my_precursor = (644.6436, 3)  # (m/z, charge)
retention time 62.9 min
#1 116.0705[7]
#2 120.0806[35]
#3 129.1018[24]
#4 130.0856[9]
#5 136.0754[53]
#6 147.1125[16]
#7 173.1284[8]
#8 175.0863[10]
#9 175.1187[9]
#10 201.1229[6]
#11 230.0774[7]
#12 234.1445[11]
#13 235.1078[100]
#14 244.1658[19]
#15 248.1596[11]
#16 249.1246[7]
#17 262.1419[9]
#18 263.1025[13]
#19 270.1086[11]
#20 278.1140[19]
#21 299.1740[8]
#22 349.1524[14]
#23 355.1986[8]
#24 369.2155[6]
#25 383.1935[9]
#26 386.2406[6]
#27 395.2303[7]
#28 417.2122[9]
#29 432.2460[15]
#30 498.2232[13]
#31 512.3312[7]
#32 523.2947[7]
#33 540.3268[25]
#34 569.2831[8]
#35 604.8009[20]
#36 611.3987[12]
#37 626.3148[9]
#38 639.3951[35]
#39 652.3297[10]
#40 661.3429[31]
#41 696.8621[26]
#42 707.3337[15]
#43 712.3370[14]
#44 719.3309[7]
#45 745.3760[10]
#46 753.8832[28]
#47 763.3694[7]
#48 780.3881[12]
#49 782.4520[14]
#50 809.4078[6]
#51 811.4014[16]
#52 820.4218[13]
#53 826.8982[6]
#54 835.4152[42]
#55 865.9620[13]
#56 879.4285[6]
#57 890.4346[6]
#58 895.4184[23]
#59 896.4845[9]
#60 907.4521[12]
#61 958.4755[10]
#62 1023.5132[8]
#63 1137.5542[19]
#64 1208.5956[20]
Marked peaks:
y1 +K	147.1125
y2 +T	248.1596
y3 +F	395.2303
y5 +EQ	652.3297
y6 +Q	780.3881
y7 +D	895.4184
y8 +K	1023.5132
y9 +N	1137.5542
y9++	569.2831
y10 +A	1208.5956
y10++	604.8009
y11++ +L	661.3429
y12++ +A	696.8621
y13++ +N	753.8832
y14++ +Y	835.4152
b2 +DF	263.1025
y1-H2O	129.1018
y1-NH3	130.0856
y2-NH3++	116.0705
y6-NH3	763.3694
y13-NH3++	745.3760
y14-NH3++	826.8982
a2	235.1078
internal FT	249.1246
internal YN	278.1140
internal NAL	299.1740
internal YNA	349.1524
immonium F	120.0806
immonium Y	136.0754
Top hit: DFYNALANKDQEQFTK, near certain
Modifications: none
Theoretical neutral mass: 1930.9061 Da
Bond coverage: 13 of 15
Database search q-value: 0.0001
From protein: Canalicular multispecific organic anion transporter 1 (KIW84_013641, A0A9D5GY39)
Protein's organism: Pisum sativum
Observed mass: 1930.909 Da
Residues whose order the peaks leave open: D1-F2, E12-Q13

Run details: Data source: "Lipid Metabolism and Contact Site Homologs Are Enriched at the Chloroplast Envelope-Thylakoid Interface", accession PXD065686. Species sampled: Lathyrus oleraceus. The digesting enzyme was trypsin. For these measurements the instrument was Orbitrap Eclipse.